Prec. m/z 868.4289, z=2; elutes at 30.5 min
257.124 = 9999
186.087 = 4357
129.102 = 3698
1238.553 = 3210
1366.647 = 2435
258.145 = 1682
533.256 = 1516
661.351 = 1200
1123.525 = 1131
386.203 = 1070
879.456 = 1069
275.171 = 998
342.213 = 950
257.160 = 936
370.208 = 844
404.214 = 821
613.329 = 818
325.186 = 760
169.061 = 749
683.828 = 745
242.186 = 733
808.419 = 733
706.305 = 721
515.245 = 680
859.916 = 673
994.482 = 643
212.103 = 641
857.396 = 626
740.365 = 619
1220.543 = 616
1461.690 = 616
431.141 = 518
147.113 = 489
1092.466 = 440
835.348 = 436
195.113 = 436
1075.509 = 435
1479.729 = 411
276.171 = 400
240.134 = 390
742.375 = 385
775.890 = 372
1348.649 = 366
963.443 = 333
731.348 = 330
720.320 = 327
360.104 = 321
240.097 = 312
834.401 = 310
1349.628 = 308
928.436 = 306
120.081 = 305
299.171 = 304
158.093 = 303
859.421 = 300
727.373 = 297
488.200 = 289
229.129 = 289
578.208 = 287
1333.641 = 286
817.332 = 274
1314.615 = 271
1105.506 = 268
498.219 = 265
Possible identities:
#1 ANALKDEDAFKEEQK: 0.99
Elemental formula: C74H118N20O28
Calculated mass: 1734.8424 Da
Share of listed intensity explained: 89%
Measured neutral mass: 1734.843 Da
Residues the ladder does not order: A1-N2
Marked peaks: y1 at 147.113; y2 at 275.171; y3 at 404.214; y4 at 533.256; y5 at 661.351; y6 at 808.419; y7 at 879.456; y8 at 994.482; y9 at 1123.525; y10 at 1238.553; y11 at 1366.647; y11²⁺ at 683.828; y12 at 1479.729; y12²⁺ at 740.365; y13²⁺ at 775.890; b2 at 186.087; b3 at 257.124; b4 at 370.208; b6 at 613.329; b7 at 742.375; b8 at 857.396; b9 at 928.436; b10 at 1075.509; b13 at 1461.690; b13²⁺ at 731.348; y1-H2O at 129.102; y2-H2O at 257.160; y2-NH3 at 258.145; y3-H2O at 386.203; y4-H2O at 515.245; y9-H2O at 1105.506; y10-H2O at 1220.543; y11-H2O at 1348.649; y11-NH3 at 1349.628; b2-NH3 at 169.061; b3-NH3 at 240.097; a2 at 158.093; a3 at 229.129; a4 at 342.213; parent-H2O²⁺ at 859.421; parent-NH3²⁺ at 859.916; int LK at 242.186; int FK at 276.171; int NAL at 299.171; int DED at 360.104; int DEDA at 431.141; int KDED at 488.200; Imm-F at 120.081

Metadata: Sample source (organism): Homo sapiens. The sample: clinical group: histologically normal; time: adult; material: testis; extract: basic reversed-phase peptide fractionation; method: basic reversed-phase fractionation, LTQ Orbitrap Elite; fraction: 12. Cleaved with trypsin. Fragmentation = HCD.